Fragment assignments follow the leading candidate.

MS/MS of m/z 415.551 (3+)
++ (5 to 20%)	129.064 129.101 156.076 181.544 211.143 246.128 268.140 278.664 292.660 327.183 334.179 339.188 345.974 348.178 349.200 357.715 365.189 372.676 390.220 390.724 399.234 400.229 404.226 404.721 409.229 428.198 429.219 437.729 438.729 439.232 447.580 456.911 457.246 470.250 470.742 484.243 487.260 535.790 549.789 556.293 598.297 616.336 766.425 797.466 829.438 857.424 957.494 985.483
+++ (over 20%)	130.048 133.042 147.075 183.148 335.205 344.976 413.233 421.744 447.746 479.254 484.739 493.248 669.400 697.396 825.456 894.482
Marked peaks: 147.075 y1; 400.229 b3; 487.260 b4; 292.660 b5(2+); 697.396 b6; 349.200 b6(2+); 825.456 b7; 413.233 b7(2+); 985.483 b8; 493.248 b8(2+); 549.789 b9(2+); 129.064 y1-H2O; 130.048 y1-NH3; 404.226 b7-H2O(2+); 404.721 b7-NH3(2+); 484.243 b8-H2O(2+); 484.739 b8-NH3(2+); 669.400 a6; 957.494 a8; 183.148 int PI-CO; 211.143 int PI; 133.042 immonium C(cam)
Top hit: KRDSPIQC(+57.02)IQ
Est. probability: 0.99
Chemical formula: C51H89N17O17S; Monoisotopic mass: 1243.6343 Da; Share of listed intensity explained: 54%; Backbone bonds with an ion: 7 of 9; Organism: Homo sapiens; Observed mass: 1243.631 Da

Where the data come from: Sample species: Homo sapiens. Endogenous (native) tear fluid peptides were profiled to characterise circulating O-glycopeptides and how O-glycan proximity affects proteolytic cleavage. Tear fluid from two individual donors and one pooled sample was analysed label-free without enzymatic digestion. The sample: material: tear fluid; extract: endogenous peptides (10 kDa filtrate). No protease was used to prepare these peptides. Precursors were fragmented using HCD; instrument: Orbitrap Eclipse.